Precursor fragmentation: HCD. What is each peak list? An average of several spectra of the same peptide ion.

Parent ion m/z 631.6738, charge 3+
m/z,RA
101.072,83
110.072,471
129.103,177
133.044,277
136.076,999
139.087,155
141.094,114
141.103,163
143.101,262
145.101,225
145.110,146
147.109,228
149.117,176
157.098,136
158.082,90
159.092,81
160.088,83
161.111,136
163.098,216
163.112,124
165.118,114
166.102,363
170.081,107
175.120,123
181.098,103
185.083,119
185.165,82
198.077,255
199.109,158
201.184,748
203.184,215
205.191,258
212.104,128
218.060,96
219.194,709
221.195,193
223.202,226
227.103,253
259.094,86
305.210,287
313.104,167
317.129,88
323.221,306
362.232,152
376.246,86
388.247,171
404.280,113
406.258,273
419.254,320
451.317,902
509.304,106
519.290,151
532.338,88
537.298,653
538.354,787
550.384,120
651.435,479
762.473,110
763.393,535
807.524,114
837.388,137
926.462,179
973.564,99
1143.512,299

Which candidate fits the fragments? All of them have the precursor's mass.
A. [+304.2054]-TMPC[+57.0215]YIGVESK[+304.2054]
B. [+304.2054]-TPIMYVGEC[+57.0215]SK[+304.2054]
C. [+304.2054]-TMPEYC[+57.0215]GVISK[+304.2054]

[+304.2054]-TMPEYC[+57.0215]GVISK[+304.2054], option C.

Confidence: confident
Assigned peaks: y(1) (451.317), y(2) (538.354), y(3) (651.435), y(5) (807.524), b(1) (406.258), b(2) (537.298), b(4) (763.393), b(5) (926.462), b(7) (1143.512), b(2)-18 (519.290), a(2) (509.304), int C[+57.0215]GV (317.129), imm(C(cam)) (133.044), imm(Y) (136.076), cleaved tag (305.210)